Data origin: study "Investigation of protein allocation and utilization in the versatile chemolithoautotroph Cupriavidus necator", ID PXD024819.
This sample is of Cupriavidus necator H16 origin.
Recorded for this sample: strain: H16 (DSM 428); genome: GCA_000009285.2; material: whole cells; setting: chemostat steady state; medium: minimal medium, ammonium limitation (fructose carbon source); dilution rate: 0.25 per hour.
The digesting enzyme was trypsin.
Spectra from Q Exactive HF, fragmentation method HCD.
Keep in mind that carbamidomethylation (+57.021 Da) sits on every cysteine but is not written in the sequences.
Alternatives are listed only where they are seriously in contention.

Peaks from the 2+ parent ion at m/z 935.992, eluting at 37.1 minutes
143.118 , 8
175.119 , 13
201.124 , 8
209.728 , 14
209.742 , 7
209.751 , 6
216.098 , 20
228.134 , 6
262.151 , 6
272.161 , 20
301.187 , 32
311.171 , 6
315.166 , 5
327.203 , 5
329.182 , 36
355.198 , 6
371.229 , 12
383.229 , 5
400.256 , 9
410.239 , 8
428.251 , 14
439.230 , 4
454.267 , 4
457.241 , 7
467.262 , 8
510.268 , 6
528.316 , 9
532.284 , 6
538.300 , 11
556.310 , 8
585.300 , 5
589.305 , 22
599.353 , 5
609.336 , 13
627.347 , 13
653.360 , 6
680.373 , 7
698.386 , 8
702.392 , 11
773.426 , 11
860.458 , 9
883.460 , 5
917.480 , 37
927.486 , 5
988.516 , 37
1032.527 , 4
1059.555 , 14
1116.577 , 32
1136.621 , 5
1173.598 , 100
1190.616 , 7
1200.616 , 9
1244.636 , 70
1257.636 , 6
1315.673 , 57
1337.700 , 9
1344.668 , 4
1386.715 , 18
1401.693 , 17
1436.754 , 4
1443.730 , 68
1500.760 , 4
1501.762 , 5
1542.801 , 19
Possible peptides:
#1 TGGIVGAAAGGAAGSALGGNVSR [99%]
Chemical formula: C76H131N27O28
Calculated monoisotopic mass: 1869.9657 Da
Intensity explained: 81%
Backbone bonds with an ion: 18 of 22
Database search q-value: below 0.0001
Protein: Glycine zipper domain-containing protein (H16_B2026, Q0JZL6)
Organism: Cupriavidus necator
Precursor neutral mass: 1869.969 Da
Peak identities: 175.12 [y1]; 216.10 [b3]; 228.13 [int. GGI]; 262.15 [y2]; 272.16 [int. SAL]; 301.19 [a4]; 311.17 [b4-H2O]; 327.20 [int. GGIV]; 329.18 [b4]; 400.26 [a5]; 410.24 [b5-H2O]; 428.25 [b5]; 467.26 [b6-H2O]; 528.32 [a7]; 532.28 [y5]; 538.30 [b7-H2O]; 556.31 [b7]; 589.31 [y6]; 599.35 [a8]; 609.34 [b8-H2O]; 627.35 [b8]; 680.37 [b9-H2O]; 698.39 [b9]; 702.39 [y7]; 773.43 [y8]; 860.46 [y9]; 883.46 [b12]; 917.48 [y10]; 927.49 [prec-NH3²⁺]; 988.52 [y11]; 1059.56 [y12]; 1116.58 [y13]; 1173.60 [y14]; 1244.64 [y15]; 1315.67 [y16]; 1386.72 [y17]; 1443.73 [y18]; 1542.80 [y19]